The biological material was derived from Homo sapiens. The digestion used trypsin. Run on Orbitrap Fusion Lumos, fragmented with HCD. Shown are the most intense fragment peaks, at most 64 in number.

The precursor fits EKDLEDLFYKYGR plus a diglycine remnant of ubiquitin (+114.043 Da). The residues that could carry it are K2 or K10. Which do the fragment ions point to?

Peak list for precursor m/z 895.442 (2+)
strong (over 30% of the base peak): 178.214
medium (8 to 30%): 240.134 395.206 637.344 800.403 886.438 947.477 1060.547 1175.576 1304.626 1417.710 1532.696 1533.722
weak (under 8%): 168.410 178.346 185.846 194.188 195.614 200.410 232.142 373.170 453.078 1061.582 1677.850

y6+ at 947.477, y8+ at 1175.576 and y9+ at 1304.626 will fit K10 but will not fit K2. It sits on K10: EKDLEDLFYK[GG]YGR.

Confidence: 99%
Explained peaks: 1175.58 [y8+]; 947.48 [y6+]; 1304.63 [y9+]; 886.44 [p-H2O++]; 1060.55 [y7+]; 637.34 [y4+]; 800.40 [y5+]; 240.13 [b2-H2O+]; 1417.71 [y10+]; 395.21 [y3+]; 373.17 [b3+]; 232.14 [y2+]